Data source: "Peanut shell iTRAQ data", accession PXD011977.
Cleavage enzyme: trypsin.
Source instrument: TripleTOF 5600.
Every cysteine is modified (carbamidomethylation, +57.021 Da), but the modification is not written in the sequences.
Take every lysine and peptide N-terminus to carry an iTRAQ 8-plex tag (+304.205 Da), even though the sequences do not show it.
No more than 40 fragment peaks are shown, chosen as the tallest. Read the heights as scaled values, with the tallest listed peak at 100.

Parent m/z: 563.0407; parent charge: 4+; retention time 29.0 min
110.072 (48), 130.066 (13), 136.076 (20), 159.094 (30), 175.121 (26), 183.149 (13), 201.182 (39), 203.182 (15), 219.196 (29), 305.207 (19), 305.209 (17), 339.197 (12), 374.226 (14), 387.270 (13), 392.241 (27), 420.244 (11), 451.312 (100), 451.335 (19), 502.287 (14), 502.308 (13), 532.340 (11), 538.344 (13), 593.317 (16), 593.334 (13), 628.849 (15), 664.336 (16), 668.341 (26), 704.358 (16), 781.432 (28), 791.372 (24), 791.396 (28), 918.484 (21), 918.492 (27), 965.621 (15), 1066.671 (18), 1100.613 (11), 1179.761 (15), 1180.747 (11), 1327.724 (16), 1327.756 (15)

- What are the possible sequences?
  - SFELHPIQAMSSDDLVR, 0.99

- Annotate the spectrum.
  imm(H) at 110.072; y1 at 175.121; y3 at 387.270; b1 at 392.241; y4 at 502.308; b8²⁺ at 628.849; y6 at 704.358; b4 at 781.432; y7 at 791.396; b5 at 918.492; b9 at 1327.724

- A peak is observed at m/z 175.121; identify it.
  m/z 175.121 corresponds to y1, i.e. the last residue (R), charge 1+.

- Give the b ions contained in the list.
  b1, b4, b5, b8 and b9.

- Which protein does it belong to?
  Glycosyl hydrolase family 13 catalytic domain-containing protein (Ahy_A09g042770, A0A445BGR2), residues 920 to 936.